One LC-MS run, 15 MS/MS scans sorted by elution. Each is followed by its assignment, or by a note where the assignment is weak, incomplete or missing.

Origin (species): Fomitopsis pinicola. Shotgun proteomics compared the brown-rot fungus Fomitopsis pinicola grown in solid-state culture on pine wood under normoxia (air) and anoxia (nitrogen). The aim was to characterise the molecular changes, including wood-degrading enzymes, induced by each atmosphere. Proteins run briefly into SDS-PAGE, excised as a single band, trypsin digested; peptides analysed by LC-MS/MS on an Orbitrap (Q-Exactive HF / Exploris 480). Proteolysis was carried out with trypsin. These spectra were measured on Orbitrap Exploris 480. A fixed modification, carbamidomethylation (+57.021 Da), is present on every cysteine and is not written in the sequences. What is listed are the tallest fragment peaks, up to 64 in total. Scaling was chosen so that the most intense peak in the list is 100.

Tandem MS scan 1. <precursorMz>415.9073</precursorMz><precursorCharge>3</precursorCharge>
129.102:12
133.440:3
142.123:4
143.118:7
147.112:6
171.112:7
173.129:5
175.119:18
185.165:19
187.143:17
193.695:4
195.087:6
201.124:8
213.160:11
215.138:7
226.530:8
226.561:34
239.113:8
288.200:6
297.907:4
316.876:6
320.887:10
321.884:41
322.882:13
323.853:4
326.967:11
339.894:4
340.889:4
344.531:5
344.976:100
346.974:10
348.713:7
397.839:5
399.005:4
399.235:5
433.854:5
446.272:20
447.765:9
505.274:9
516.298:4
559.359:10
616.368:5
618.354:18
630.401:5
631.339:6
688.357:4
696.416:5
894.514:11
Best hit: LTHPTHIASLR
Estimated probability: 0.99
Chemical formula: C55H92N18O15
Cleavages seen: 8 of 10
Marked peaks:
y4 446.272
y1 175.119
a2 187.143
y8 894.514
y5 559.359
y8^2 447.765
y6^2 348.713
b2 215.138
y2 288.200
y9^3 344.531
y6 696.416
y7^2 399.235
y9^2 516.298

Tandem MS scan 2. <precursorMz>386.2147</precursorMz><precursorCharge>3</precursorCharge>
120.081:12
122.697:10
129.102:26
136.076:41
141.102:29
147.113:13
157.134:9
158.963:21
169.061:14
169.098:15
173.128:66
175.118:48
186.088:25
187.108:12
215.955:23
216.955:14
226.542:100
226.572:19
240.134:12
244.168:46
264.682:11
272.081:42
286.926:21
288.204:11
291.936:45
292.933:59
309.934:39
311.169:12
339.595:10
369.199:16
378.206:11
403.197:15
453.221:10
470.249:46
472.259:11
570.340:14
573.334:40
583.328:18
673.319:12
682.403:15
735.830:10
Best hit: APAAYVLTGHR at M+1
Estimated probability: 0.99
Chemical formula: C52H82N16O14
Cleavages seen: 8 of 10
Marked peaks:
y1 175.118
y4 470.249
Y immonium 136.076
a2 141.102
y5 583.328
y3 369.199
PAAY internal 403.197
y6 682.403
b2 169.098
b3 240.134
b4 311.169
y4-NH3 453.221

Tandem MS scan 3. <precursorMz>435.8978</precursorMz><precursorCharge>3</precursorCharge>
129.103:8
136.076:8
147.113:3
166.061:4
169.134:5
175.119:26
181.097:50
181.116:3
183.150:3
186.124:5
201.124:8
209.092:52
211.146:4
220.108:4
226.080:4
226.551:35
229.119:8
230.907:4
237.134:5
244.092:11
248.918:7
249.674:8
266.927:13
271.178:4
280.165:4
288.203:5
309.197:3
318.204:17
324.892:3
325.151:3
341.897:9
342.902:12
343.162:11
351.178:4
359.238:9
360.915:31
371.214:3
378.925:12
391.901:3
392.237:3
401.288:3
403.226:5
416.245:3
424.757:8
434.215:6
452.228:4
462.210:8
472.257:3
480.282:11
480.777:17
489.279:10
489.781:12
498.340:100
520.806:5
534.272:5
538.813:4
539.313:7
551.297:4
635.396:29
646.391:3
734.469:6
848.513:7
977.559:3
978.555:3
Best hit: SSGPEVQYVALR
Estimated probability: 0.30
Marked peaks:
y1 175.119
y8^2 iso1 489.781
y8-H2O^2 480.282
y8^2 489.279
y3 359.238
Y immonium 136.076
y7^2 424.757
y7 848.513
y2 288.203
y2-NH3 271.178
y8 iso1 978.555
y7-NH3^2 416.245
y8 977.559

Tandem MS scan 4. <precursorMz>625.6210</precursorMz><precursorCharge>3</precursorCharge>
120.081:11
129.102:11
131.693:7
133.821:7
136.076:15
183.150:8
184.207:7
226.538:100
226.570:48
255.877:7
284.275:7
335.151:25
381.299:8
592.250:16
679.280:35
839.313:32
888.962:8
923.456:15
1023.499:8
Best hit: PVQNADIAGGICSAADCR
Estimated probability: 0.90
Chemical formula: C74H123N25O28S2
Cleavages seen: 5 of 17
Marked peaks:
y6 679.280
y7 839.313
y2 335.151
y5 592.250
b10 923.456

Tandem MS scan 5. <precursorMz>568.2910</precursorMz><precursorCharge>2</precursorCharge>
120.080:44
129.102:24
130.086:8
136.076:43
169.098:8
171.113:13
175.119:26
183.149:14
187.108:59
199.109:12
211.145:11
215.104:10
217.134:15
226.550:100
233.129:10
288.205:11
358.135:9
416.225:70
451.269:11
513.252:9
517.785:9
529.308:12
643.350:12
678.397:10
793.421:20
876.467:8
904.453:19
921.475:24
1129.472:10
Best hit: DVQDNLYLR
Estimated probability: 0.99
Chemical formula: C49H78N14O17
Cleavages seen: 6 of 8
Marked peaks:
a2 187.108
Y immonium 136.076
y1 175.119
y7 921.475
y6 793.421
y7-NH3 904.453
y2 288.205
y3 451.269
b2 215.104
y5 678.397
QDN internal 358.135

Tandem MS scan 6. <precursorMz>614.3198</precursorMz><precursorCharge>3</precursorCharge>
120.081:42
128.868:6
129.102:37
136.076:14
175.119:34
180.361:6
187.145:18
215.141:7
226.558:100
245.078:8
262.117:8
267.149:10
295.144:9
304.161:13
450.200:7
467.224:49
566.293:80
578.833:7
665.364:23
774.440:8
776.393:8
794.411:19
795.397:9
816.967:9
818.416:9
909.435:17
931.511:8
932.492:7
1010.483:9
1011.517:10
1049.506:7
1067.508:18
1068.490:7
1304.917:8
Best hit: VKTLNFAGTDEVVYER
Estimated probability: 0.98
Chemical formula: C82H129N21O27
Cleavages seen: 9 of 15
Marked peaks:
y4 566.293
y3 467.224
F immonium 120.081
y1 175.119
y5 665.364
y6 794.411
y9 1067.508
TL-CO internal 187.145
y7 909.435
Y immonium 136.076
y2 304.161
y8 1010.483
NF internal 262.117
b7 774.440
y6-H2O 776.393
DE internal 245.078
y9-H2O 1049.506
TL internal 215.141
y3-NH3 450.200

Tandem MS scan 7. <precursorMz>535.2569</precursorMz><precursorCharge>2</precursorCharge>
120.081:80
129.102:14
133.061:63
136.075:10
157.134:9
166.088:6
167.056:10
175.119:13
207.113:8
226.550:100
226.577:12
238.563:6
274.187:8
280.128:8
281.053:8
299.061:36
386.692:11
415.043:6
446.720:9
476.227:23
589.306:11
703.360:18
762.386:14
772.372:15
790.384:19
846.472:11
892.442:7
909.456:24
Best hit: RGFDLNSFN
Estimated probability: 0.99
Chemical formula: C47H68N14O15
Cleavages seen: 5 of 8
Marked peaks:
F immonium 120.081
y1 133.061
b4 476.227
b7 790.384
b6 703.360
b7-H2O 772.372
a7 762.386
b5 589.306
b7-H2O^2 386.692
y2 280.128

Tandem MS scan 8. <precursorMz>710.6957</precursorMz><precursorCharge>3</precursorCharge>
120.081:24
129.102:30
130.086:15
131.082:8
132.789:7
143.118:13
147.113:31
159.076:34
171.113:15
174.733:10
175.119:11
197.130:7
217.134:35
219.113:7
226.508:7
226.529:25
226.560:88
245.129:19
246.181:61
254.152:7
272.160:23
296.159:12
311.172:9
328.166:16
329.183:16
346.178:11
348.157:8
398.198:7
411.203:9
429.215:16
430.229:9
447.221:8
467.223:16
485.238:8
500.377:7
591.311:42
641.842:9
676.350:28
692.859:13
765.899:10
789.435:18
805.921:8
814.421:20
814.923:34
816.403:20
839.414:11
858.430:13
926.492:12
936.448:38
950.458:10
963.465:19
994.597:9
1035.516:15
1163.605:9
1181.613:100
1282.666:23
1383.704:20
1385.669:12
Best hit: TGLGSSPFTTPGTHVSVED(+14.02)VK
Estimated probability: 0.40
Other candidates: TGLGSSPFTTPGTHVSVE(+14.02)DVK [0.25]
The site of the modification is ambiguous.
Marked peaks (best match):
y11 1181.613
y2 246.181
y11^2 591.311
PF-CO internal 217.134
y15^2 iso1 814.923
b2 159.076
y1 147.113
y1-H2O 129.102
F immonium 120.081
b3 272.160
y12 1282.666
y13 1383.704
y15^2 814.421
PF internal 245.129
y7 789.435
PFT-H2O internal 328.166
b4 329.183
GL internal 171.113
y1-NH3 130.086
GL-CO internal 143.118
y8 926.492
PFT internal 346.178
y14^2 765.899
y11-H2O 1163.605
b4-H2O 311.172
y12^2 641.842
b6-H2O 485.238
PFTT internal 447.221
a2 131.082
b5-H2O 398.198
b3-H2O 254.152

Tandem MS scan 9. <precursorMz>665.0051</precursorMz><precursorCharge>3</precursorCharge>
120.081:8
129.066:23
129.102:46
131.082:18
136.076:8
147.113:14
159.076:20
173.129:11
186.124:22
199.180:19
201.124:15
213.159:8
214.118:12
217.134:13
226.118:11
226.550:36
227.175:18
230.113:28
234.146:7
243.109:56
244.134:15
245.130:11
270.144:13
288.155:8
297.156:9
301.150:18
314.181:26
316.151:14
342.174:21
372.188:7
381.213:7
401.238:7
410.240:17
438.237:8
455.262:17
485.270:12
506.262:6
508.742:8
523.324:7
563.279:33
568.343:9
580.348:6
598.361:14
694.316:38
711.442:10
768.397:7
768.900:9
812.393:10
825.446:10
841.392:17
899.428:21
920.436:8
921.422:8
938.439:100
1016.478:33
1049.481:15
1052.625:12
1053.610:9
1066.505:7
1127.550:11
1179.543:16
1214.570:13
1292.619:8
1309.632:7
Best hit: SAAAITSVLYPNDHTTFGK
Estimated probability: 0.90
Chemical formula: C89H137N23O29
Cleavages seen: 7 of 18
Marked peaks:
y1-H2O 129.102
y9 1016.478
b3 230.113
y2-H2O 186.124
b2 159.076
a2 131.082
b4 301.150
y10 1179.543
y1 147.113
y11 1292.619
F immonium 120.081
Y immonium 136.076
y9^2 508.742

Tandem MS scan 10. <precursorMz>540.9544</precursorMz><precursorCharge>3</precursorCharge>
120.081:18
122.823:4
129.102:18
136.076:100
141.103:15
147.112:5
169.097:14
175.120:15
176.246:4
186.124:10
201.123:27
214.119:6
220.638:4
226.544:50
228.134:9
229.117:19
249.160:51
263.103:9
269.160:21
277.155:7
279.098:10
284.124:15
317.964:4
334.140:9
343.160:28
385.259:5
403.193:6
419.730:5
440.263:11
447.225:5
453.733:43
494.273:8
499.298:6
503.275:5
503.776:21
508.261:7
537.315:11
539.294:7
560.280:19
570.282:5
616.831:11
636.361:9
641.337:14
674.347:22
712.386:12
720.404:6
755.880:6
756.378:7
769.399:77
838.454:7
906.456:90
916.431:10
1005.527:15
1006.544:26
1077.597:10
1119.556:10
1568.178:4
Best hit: PADFIAPATTHNPIR
Estimated probability: 0.99
Chemical formula: C73H113N21O21
Cleavages seen: 9 of 14
Marked peaks:
y9 1006.544
y9^2 503.776
F immonium 120.081
y1 175.120
b3 284.124
a2 141.103
b2 169.097
y5 636.361
y10^2 539.294
y7 838.454
y4 499.298
y3 385.259
y7^2 419.730

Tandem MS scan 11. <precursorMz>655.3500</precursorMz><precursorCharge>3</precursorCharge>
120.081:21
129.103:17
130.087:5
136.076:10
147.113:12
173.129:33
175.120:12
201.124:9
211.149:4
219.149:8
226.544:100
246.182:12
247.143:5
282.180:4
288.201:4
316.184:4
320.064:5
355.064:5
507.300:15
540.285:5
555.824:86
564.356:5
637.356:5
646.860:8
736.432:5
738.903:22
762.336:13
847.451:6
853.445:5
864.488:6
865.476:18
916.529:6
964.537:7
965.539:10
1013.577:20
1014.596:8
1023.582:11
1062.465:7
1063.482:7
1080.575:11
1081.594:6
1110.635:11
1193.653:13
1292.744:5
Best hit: ASLTDPSVLDTGKDLYIR
Estimated probability: 0.99
Chemical formula: C86H142N22O30
Cleavages seen: 9 of 17
Marked peaks:
y13^2 738.903
y10 1193.653
y1 175.120
y9 1080.575
Y immonium 136.076
y8 965.539
y11^2 646.860
y7 864.488
y7-NH3 847.451
y4 564.356
y11 1292.744
y2 288.201

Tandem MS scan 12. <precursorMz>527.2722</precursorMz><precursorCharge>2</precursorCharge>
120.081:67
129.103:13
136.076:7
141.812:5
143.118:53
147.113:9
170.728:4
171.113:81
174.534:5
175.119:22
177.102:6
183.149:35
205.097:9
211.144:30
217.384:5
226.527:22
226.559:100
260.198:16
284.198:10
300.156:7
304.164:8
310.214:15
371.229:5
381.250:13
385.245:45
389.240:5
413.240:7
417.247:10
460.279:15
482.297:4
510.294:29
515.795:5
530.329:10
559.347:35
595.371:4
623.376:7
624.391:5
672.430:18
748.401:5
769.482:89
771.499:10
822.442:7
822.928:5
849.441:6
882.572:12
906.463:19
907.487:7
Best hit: FGTW(+31.99)LLER
Estimated probability: 0.75
Marked peaks:
F immonium 120.081
y1 175.119
y7 906.463
y4 530.329
y3 417.247
b2 205.097
y2 304.164
y6 849.441
a2 177.102
y5 748.401

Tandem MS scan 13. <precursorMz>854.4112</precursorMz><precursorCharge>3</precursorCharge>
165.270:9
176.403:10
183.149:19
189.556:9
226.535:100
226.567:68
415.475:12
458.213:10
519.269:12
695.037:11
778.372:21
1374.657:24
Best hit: VLCADCGTPIVPNSANLCVACLR at M+1
Estimated probability: 0.60
Marked peaks:
y12 1374.657
y6 778.372
y4 519.269

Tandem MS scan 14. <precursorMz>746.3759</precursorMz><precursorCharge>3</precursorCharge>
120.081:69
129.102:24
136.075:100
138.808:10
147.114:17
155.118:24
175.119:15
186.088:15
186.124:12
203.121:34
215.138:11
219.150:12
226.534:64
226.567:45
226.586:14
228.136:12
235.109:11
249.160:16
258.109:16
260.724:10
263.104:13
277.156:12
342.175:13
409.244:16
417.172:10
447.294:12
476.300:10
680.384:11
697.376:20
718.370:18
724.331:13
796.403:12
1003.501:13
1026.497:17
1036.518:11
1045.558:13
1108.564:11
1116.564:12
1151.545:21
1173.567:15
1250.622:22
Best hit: VMGEVEGVGKVDEFTGQLWR at M+1
Estimated probability: 0.90
Chemical formula: C99H154N26O31S
Cleavages seen: 6 of 19
Marked peaks:
F immonium 120.081
a2 203.121
y10 1250.622
y9 1151.545
y12^2 718.370
y1 175.119
y18^2 1003.501
y8 1036.518

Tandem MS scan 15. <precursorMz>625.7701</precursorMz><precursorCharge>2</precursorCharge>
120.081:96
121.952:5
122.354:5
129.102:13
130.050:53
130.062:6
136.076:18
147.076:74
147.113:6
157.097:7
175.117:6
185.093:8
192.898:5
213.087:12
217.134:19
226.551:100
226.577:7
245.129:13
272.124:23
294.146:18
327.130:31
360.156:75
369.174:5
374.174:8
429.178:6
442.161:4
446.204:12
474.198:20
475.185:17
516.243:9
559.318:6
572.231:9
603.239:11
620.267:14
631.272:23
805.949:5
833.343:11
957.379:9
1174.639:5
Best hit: VGDPFDPDNFQ
Estimated probability: 0.99
Chemical formula: C56H75N13O20
Cleavages seen: 7 of 10
Marked peaks:
F immonium 120.081
DPF internal 360.156
y1 147.076
y1-NH3 130.050
PDN internal 327.130
b3 272.124
b6 631.272
PDNF internal 474.198
PF-CO internal 217.134
y2 294.146
DPFD internal 475.185
y5 620.267
a2 129.102
PF internal 245.129
DP internal 213.087
y5-NH3 603.239
PFDPD internal 572.231
b5 516.243
DP-CO internal 185.093
b2 157.097
b4 369.174